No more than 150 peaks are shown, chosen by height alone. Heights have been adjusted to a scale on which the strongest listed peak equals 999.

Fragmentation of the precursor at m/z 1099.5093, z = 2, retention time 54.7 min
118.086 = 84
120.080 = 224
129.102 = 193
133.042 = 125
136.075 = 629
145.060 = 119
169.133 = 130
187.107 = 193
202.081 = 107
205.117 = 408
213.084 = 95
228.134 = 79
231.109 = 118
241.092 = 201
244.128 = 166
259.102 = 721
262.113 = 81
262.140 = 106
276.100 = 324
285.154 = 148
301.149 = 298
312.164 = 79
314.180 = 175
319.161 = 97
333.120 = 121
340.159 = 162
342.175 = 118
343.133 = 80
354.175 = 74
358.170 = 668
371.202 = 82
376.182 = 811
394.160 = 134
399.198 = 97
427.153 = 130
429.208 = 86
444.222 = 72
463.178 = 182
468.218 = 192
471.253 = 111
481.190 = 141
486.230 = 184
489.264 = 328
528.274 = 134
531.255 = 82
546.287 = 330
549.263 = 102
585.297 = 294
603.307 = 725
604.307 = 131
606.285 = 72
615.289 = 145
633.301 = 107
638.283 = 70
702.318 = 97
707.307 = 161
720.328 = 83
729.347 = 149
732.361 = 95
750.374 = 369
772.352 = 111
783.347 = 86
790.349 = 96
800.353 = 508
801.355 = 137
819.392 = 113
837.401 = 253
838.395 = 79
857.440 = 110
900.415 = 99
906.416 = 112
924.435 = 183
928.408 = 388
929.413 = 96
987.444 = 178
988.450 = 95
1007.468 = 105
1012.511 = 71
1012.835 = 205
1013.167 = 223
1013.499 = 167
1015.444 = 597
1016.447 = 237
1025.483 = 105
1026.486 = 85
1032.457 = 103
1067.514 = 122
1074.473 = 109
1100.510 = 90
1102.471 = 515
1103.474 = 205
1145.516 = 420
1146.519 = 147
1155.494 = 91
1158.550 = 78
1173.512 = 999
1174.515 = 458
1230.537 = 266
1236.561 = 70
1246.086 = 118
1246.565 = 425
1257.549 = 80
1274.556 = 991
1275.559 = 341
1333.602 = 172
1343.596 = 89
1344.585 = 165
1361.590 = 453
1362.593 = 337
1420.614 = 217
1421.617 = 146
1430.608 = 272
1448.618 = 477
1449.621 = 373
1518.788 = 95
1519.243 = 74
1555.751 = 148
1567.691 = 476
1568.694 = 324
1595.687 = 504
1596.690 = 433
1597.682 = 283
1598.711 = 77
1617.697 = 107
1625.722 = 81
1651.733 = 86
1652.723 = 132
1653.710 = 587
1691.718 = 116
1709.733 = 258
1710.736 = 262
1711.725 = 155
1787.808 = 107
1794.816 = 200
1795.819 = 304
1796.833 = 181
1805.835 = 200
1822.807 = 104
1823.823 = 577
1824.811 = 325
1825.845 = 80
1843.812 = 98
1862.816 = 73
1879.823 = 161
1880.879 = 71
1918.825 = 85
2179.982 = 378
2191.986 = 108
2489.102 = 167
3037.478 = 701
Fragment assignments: 118.086: y1 +V | 205.117: y2 +S | 262.140: y3 +G | 319.161: y4 +G | 376.182: y5 +G | 489.264: y6 +L | 546.287: y7 +G | 603.307: y8 +G | 750.374: y9 +F | 837.401: y10 +S | 924.435: y11 +S | 1025.483: y12 +T | 394.160: b3 +(ac)-TSY | 481.190: b4 +S | 800.353: b6 +YR | 928.408: b7 +Q | 1015.444: b8 +S | 1102.471: b9 +S | 1173.512: b10 +A | 1274.556: b11 +T | 1361.590: b12 +S | 1448.618: b13 +S | 1595.687: b14 +F | 1652.723: b15 +G | 1709.733: b16 +G | 1822.807: b17 +L | 1879.823: b18 +G | 187.107: y2-H2O | 244.128: y3-H2O | 301.149: y4-H2O | 358.170: y5-H2O | 471.253: y6-H2O | 528.274: y7-H2O | 585.297: y8-H2O | 732.361: y9-H2O | 819.392: y10-H2O | 1007.468: y12-H2O | 1787.808: y19-NH3 | 213.084: b2-H2O | 463.178: b4-H2O | 1155.494: b10-H2O | 1430.608: b13-H2O | 1691.718: b16-H2O | 1862.816: b18-NH3 | 900.415: a7 | 987.444: a8 | 1074.473: a9 | 1145.516: a10 | 1246.565: a11 | 1333.602: a12 | 1567.691: a14 | 1794.816: a17 | 145.060: int. GS | 202.081: int. GGS | 228.134: int. GGL | 259.102: int. GGGS | 285.154: int. GGLG | 120.080: Imm-F | 136.075: Imm-Y | 604.307: y8 iso1 | 801.355: b6 iso1 | 929.413: b7 iso1 | 988.450: a8 iso1 | 1016.447: b8 iso1 | 1026.486: y12 iso1 | 1103.474: b9 iso1 | 1146.519: a10 iso1 | 1174.515: b10 iso1 | 1275.559: b11 iso1 | 1362.593: b12 iso1 | 1449.621: b13 iso1 | 1568.694: a14 iso1 | 1596.690: b14 iso1 | 1597.682: b14 iso2 | 1710.736: b16 iso1 | 1711.725: b16 iso2 | 1795.819: a17 iso1 | 1796.833: a17 iso2
Peptide call: (ac)-TSYSYRQSSATSSFGGLGGGSV (90%)
Elemental formula: C93H140N26O36; Error: +5.3 ppm; Explained intensity: 67%; Source protein: Keratin, type I cytoskeletal 19 (KRT19, P08727); Protein positions: 2-23; Organism: Homo sapiens; Residues the ladder does not order: T1-Y3, Y5-R6

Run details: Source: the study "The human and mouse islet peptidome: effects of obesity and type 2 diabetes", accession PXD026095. The study's record names Homo sapiens and Mus musculus. No protease step here; the peptides were measured undigested. Data acquired on Q Exactive.